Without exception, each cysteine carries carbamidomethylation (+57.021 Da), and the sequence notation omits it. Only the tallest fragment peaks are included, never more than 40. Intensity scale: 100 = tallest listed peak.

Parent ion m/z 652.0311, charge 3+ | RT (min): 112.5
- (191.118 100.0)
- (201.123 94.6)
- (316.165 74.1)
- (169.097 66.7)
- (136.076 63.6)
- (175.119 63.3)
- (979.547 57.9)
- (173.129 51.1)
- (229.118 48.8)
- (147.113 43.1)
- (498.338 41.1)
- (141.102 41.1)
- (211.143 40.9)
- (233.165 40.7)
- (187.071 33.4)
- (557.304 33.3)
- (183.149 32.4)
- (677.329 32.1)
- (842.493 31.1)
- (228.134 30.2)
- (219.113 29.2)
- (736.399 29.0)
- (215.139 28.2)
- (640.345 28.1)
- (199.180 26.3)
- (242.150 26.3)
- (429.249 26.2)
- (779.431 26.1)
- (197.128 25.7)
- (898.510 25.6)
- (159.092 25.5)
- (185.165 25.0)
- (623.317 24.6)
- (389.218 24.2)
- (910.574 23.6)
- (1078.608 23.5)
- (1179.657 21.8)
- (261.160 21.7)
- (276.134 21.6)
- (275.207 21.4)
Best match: AFPAFLQTVSLEDFLKK
Confidence: near certain
Other candidates: nothing close
PTMs: none | Theoretical neutral mass: 1953.0612 Da | Precursor error: +5.3 ppm | Backbone bonds with an ion: 8 of 16 | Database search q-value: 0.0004 | Protein match: NADH dehydrogenase (ubiquinone) complex I, assembly factor 6 (NDUFAF6, Q330K2) | Residues: 284-300 | Stretches of unproven order: A1-F2, A4-Q7, S10-L11, E12-L15
Peak identities:
191.118	a2
316.165	b3
979.547	y8
147.113	y1
557.304	int PAFLQ
219.113	b2
429.249	int PAFL
779.431	y6
389.218	int FLQ
1078.608	y9
1179.657	y10
275.207	y2

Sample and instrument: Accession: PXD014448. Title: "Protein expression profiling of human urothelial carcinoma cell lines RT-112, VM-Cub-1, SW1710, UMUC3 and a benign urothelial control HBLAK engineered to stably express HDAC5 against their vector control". The analysed material came from Homo sapiens. The sample: strain: UM-UC-3; material: cultured cells; genotype: empty vector control; health: urothelial carcinoma; medium: DMEM GlutaMAX with 10% fetal calf serum. Proteolysis was carried out with trypsin. MS/MS on Q Exactive, fragmentation by HCD.